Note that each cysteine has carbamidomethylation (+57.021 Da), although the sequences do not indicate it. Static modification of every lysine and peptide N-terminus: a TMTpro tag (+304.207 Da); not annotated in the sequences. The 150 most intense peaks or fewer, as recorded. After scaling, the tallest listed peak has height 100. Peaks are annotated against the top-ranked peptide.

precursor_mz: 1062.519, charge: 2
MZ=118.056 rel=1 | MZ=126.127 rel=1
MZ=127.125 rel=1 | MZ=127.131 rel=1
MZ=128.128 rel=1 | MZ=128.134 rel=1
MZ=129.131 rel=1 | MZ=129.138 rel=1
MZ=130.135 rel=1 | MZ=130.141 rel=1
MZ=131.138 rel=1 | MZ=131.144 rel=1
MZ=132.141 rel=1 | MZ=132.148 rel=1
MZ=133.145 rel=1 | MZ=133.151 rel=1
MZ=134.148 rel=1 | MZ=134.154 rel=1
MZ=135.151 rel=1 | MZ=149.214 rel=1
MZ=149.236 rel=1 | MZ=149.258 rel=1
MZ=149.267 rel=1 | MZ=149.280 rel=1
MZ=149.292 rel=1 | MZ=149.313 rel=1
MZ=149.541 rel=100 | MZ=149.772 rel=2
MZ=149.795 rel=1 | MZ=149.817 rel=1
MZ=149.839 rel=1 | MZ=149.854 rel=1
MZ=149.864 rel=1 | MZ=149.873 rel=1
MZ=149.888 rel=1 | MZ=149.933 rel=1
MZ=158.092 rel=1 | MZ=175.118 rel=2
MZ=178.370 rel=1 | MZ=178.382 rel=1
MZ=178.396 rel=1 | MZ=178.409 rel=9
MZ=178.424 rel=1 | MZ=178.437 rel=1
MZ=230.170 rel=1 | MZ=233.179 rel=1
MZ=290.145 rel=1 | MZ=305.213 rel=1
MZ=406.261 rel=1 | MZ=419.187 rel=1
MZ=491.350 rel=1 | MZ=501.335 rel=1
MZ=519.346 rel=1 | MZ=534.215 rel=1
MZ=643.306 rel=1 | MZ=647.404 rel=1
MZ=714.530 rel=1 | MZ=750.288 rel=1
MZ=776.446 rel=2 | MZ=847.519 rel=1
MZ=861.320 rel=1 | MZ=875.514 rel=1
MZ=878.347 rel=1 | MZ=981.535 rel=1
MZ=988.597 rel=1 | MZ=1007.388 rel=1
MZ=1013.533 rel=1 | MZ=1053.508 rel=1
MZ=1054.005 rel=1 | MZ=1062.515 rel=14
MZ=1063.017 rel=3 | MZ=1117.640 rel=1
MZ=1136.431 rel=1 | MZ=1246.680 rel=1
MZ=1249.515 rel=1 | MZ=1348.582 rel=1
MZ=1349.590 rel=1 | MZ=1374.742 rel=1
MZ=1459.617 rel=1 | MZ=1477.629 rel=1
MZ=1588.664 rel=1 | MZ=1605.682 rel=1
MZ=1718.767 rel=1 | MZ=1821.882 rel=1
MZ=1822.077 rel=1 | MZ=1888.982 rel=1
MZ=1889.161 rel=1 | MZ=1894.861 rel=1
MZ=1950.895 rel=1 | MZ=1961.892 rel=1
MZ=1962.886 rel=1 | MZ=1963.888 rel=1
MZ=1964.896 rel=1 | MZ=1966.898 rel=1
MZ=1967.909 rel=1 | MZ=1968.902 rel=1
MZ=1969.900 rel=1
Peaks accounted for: y1 (175.118), y2 (290.145), y3 (419.187), y4 (534.215), y6 (750.288), y7 (878.347), y8 (1007.388), y9 (1136.431), y10 (1249.515), y11 (1348.582), y12 (1477.629), y13 (1605.682), y14 (1718.767), b1 (406.261), b2 (519.346), b3 (647.404), b4 (776.446), b5 (875.514), b6 (988.597), b7 (1117.640), b8 (1246.680), b9 (1374.742), y1-NH3 (158.092), y7-NH3 (861.320), y12-H2O (1459.617), y13-NH3 (1588.664), b2-H2O (501.335), a2 (491.350), a5 (847.519), precursor-H2O^2 (1053.508), precursor^2 (1062.515), tag ion (305.213), tag reporter (126.127), tag reporter (127.125), tag reporter (127.131), tag reporter (128.128), tag reporter (128.134), tag reporter (129.131), tag reporter (129.138), tag reporter (130.135), tag reporter (130.141), tag reporter (131.138), tag reporter (131.144), tag reporter (132.141), tag reporter (132.148), tag reporter (133.145), tag reporter (133.151), tag reporter (134.148), tag reporter (134.154), tag reporter (135.151), precursor-H2O^2+i (1054.005), precursor^2+i (1063.017), y11+i (1349.590)
Top candidate: TIQEVLEEQSEDEDR 0.90
Modified residues: only the fixed ones | Intensity explained: 32% | Protein match: DNA ligase 1 (LIG1, P18858) | Taxon: Homo sapiens | Observed mass: 2123.023 Da | Order not fixed by the main ion series: S10-E11

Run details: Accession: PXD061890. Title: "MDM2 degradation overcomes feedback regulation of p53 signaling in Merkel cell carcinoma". Material from Homo sapiens was analysed. The protease here was trypsin. MS/MS on Orbitrap Fusion Lumos, fragmentation by HCD.